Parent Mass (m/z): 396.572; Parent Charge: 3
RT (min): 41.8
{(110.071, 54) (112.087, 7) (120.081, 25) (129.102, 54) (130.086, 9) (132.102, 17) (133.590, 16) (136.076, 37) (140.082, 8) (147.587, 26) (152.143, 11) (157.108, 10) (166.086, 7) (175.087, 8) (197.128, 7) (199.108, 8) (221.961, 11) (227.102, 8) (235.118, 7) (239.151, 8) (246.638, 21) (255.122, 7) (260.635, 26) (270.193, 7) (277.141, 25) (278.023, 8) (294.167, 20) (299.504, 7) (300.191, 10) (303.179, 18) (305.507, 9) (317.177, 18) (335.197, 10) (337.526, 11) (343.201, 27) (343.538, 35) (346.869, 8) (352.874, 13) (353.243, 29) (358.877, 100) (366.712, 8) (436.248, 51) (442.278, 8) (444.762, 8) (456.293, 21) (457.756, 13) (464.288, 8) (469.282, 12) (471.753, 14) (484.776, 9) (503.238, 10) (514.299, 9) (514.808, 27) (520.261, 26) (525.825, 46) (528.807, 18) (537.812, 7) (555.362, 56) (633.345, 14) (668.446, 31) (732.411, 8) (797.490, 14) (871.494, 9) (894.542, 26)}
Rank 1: HRPELVRPAL
Certainty: 99%
Calculated mass: 1186.6935 Da | Neutral mass: 1186.694 Da | Order taken from the database: P8-A9
Explained peaks: 132.102 y1, 300.191 y3, 456.293 y4, 555.362 y5, 668.446 y6, 797.490 y7, 894.542 y8, 525.825 y9++, 294.167 b2, 147.587 b2++, 520.261 b4, 260.635 b4++, 633.345 b5, 317.177 b5++, 732.411 b6, 366.712 b6++, 444.762 b7++, 528.807 b9++, 277.141 b2-NH3, 503.238 b4-NH3, 871.494 b7-NH3, 436.248 b7-NH3++, 484.776 b8-NH3++, 199.108 internal PE-CO, 227.102 internal PE, 110.071 immonium H, 112.087 immonium R-NH3

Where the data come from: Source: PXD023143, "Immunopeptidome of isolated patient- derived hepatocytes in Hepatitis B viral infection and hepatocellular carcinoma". The biological source of the sample is Homo sapiens. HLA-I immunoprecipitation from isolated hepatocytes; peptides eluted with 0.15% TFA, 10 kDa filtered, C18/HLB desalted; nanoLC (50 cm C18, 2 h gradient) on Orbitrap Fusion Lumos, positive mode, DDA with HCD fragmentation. Sample conditions: extract: HLA-I bound peptides (immunoprecipitation). Protease treatment was omitted before the peptides were measured. Measured on Orbitrap Fusion Lumos (HCD).